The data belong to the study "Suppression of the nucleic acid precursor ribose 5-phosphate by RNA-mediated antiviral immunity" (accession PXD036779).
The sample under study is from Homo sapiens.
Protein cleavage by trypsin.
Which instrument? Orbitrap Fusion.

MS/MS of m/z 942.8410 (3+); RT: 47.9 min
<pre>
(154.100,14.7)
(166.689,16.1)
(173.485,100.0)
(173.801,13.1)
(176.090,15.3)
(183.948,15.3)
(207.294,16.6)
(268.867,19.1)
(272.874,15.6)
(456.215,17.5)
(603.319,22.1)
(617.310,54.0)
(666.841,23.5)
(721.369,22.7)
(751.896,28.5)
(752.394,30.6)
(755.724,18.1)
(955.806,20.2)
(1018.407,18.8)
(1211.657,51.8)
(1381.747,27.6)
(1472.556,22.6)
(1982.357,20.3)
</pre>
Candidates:
1. AAVENHVRNNQVLGIGSGSTIVHAVQR (0.60)
Fragment annotation:
1211.657  y12
1381.747  y14
721.369  b7
617.310  b11²⁺
666.841  b12²⁺
751.896  b14²⁺
752.394  b14²⁺ isotope